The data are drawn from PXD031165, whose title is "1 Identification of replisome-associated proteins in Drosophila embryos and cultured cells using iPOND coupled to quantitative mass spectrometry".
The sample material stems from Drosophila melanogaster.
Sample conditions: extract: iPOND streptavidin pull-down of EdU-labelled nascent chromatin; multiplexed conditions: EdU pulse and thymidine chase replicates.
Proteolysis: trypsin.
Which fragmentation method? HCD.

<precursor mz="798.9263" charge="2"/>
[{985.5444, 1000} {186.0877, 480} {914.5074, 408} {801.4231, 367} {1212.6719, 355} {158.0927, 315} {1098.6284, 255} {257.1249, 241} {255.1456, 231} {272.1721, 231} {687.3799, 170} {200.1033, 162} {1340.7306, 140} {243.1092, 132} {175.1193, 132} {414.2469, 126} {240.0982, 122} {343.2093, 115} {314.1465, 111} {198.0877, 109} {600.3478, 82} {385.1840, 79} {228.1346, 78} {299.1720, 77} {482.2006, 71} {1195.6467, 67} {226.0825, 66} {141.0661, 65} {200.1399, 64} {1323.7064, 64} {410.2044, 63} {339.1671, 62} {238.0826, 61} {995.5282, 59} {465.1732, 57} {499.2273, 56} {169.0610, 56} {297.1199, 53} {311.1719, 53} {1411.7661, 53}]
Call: NAAQNIALNSSVAAPR (prob. 0.99)
Molecular formula: C66H113N23O23 | Theoretical neutral mass: 1595.8380 Da | Explained intensity: 90% | Protein: LD43819p (Dmel\CG1416, Q9V9Q4) | Location: 192-207 | Precursor neutral mass: 1595.838 Da
What each peak is: y10 = 985.54; b2 = 186.09; y9 = 914.51; y8 = 801.42; y12 = 1212.67; a2 = 158.09; y11 = 1098.63; b3 = 257.12; y2-17 = 255.15; y2 = 272.17; y7 = 687.38; AQ internal = 200.10; y13 = 1340.73; QN internal = 243.11; y1 = 175.12; y4 = 414.25; b3-17 = 240.10; y3 = 343.21; AQN internal = 314.15; y6 = 600.35; b4 = 385.18; NI internal = 228.13; NIA internal = 299.17; b5-17 = 482.20; y12-17 = 1195.65; NI-28 internal = 200.14; y13-17 = 1323.71; b5 = 499.23; b2-17 = 169.06; y14 = 1411.77